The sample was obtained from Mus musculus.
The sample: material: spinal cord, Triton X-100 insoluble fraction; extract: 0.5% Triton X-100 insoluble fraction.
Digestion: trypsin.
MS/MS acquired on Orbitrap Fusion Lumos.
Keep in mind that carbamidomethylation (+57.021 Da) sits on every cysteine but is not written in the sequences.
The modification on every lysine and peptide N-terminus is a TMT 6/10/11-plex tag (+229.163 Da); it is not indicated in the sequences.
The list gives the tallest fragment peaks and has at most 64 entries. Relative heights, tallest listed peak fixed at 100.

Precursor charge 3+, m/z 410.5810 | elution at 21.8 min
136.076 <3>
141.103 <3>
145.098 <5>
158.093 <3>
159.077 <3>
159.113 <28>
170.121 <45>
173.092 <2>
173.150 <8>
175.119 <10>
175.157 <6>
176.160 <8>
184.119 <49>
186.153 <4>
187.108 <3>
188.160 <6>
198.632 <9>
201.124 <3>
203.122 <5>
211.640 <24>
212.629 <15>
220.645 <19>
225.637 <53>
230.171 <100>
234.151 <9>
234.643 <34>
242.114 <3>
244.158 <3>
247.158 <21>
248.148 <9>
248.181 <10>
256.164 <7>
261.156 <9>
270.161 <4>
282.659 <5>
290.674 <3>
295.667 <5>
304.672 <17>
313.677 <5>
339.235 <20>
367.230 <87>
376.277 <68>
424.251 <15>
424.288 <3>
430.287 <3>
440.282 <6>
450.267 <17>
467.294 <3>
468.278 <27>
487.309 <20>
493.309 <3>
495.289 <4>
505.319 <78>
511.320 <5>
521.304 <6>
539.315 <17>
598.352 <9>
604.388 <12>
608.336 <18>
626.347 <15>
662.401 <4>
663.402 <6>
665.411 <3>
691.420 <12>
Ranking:
1) HTASVEK, 99%
Mods: only the fixed ones | Elemental formula: C48[13C]8H94N12[15N]2O16 | Monoisotopic mass: 1228.7181 Da | Error: +2.5 ppm | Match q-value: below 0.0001 | Order taken from the database: none
Assigned peaks:
internal TA-CO	145.098
internal AS	159.077
internal SV-CO	159.113
internal TA	173.092
b1 2+	184.119
internal SV	187.108
b2-H2O 2+	225.637
whole tag	230.171
b2 2+	234.643
y2-H2O 2+	244.158
b3-H2O 2+	261.156
b3 2+	270.161
b4-H2O 2+	304.672
b4 2+	313.677
a1	339.235
b1	367.230
y1	376.277
a2	440.282
b2-H2O	450.267
b2	468.278
y2-H2O	487.309
y2	505.319
a3	511.320
b3-H2O	521.304
b3	539.315
a4	598.352
y3	604.388
b4-H2O	608.336
b4	626.347
y4	691.420